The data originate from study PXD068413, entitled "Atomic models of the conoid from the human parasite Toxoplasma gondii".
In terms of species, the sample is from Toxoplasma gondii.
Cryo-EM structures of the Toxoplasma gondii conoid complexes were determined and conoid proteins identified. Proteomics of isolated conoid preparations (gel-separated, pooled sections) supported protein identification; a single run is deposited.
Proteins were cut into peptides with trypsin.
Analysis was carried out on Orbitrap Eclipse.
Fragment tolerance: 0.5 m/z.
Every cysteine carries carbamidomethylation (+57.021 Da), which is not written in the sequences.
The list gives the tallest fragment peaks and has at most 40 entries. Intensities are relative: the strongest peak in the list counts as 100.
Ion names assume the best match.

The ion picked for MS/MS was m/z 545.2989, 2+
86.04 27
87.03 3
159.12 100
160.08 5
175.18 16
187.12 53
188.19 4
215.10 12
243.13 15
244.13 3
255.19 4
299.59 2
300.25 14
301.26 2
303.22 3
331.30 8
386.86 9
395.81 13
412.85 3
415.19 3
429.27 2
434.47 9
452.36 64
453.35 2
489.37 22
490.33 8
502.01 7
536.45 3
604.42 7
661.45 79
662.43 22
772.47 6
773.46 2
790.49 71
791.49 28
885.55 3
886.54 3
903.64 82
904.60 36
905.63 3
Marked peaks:
- imm L/I, 86.04
- a_2, 159.12
- y_1, 175.18
- b_2, 187.12
- b_3, 300.25
- y_2, 303.22
- y_6++, 331.30
- y_7-H2O++, 386.86
- y_7++, 395.81
- b_4, 429.27
- y_8++, 452.36
- y_4, 489.37
- y_4 isotope, 490.33
- y_9++, 502.01
- parent-H2O++, 536.45
- y_5, 604.42
- y_6, 661.45
- y_6 isotope, 662.43
- y_7-H2O, 772.47
- y_7, 790.49
- y_7 isotope, 791.49
- y_8-H2O, 885.55
- y_8-NH3, 886.54
- y_8, 903.64
- y_8 isotope, 904.60
Sequences that fit:
* SVLEGDSVKR | 99%
Elemental formula: C45H80N14O17
Calculated mass: 1088.5826 Da
Mass error: +0.6 ppm
Backbone bonds with an ion: 8 of 9
Source protein: ATP synthase subunit alpha (TGME49_204400, S8F8X7)
Order taken from the database: S7-V8